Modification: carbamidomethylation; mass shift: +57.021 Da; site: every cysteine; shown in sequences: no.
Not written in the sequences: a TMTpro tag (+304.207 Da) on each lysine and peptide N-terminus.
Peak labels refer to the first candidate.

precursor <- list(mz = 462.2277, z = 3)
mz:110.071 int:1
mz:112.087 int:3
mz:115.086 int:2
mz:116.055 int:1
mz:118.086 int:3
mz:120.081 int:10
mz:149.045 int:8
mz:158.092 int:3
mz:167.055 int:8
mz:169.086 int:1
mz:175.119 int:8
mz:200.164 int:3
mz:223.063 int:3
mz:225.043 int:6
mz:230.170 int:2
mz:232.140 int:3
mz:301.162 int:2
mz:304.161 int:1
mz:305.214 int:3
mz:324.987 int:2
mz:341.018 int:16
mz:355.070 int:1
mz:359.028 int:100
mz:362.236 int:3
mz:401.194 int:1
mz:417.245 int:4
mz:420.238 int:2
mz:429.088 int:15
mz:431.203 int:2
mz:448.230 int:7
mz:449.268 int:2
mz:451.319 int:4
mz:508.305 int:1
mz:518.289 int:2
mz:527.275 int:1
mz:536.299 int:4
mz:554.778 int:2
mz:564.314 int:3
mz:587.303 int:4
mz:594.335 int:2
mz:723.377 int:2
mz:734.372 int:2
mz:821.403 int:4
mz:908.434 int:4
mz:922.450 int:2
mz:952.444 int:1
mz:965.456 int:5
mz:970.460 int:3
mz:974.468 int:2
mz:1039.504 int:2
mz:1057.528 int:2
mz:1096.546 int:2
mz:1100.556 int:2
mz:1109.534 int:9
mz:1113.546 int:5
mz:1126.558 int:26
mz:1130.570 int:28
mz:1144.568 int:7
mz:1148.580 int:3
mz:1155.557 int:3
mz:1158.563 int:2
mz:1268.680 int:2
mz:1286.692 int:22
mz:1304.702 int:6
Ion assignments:
- 175.119: y1 +R
- 232.140: y2 +G
- 362.236: b1 +G
- 449.268: b2 +S
- 536.299: b3 +S
- 420.238: b5++ +FR
- 158.092: y1-NH3
- 301.162: y3-H3PO4
- 448.230: y4-H3PO4
- 518.289: b3-H2O
- 508.305: a3
- 112.087: imm(R-NH3)
- 120.081: imm(F)
- 305.214: intact tag
Assignment: GSSFRFS(ph)GR
Confidence: 90%
Elemental formula: C51[13C]7H91N16[15N]2O19P
Explained intensity: 14%
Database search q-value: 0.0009
From protein: FERM, ARHGEF and pleckstrin domain-containing protein 1 (Farp1, F8VPU2)
Protein's organism: Mus musculus
Measured neutral mass: 1383.661 Da
Order not shown by the fragments: F4-R5, F6-S7

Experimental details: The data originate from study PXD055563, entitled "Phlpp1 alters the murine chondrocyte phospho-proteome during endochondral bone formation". This one is from Mus musculus. Recorded for this sample: material: chondrocytes; extract: phosphopeptide enriched (Fe-NTA); fraction: 02. The protein sample was treated with trypsin for digestion. For these measurements the instrument was Orbitrap Fusion Lumos.